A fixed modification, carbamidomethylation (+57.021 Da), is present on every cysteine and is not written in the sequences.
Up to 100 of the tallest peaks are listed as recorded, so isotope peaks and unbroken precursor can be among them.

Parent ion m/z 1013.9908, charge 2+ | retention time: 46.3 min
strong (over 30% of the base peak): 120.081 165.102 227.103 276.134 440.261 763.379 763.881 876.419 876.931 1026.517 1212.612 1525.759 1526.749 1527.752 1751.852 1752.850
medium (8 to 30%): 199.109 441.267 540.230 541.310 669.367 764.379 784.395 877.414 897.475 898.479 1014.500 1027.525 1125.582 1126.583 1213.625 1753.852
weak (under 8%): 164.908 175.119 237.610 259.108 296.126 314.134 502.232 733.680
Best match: FQPEPSESVELDQTPPAR (prob. 0.99)
Mods: none | Molecular formula: C88H135N23O32 | Calculated monoisotopic mass: 2025.9643 Da | Precursor mass error: +1.3 ppm | Residues the ladder does not order: F1-Q2, P3-E4, P5-E7, P15-A17
Assignments: y1 at 175.119 | y4 at 440.261 | y5 at 541.310 | y6 at 669.367 | y7 at 784.395 | y8 at 897.475 | y9 at 1026.517 | y10 at 1125.582 | y11 at 1212.612 | y14 at 1525.759 | y14++ at 763.379 | y16 at 1751.852 | y16++ at 876.419 | b2 at 276.134 | b4 at 502.232 | b2-NH3 at 259.108 | TP internal at 199.109 | PE internal at 227.103 | EPS-H2O internal at 296.126 | EPS internal at 314.134 | PEPSE internal at 540.230 | imm. F at 120.081 | y4 isotope at 441.267 | y14++ isotope at 763.881 | y14++ 2nd isotope at 764.379 | y8 isotope at 898.479 | y9 isotope at 1027.525 | y10 isotope at 1126.583 | y11 isotope at 1213.625 | y16 isotope at 1752.850 | y16 2nd isotope at 1753.852

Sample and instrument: Peptides were generated by digestion with trypsin. Run on Q Exactive, fragmented with HCD.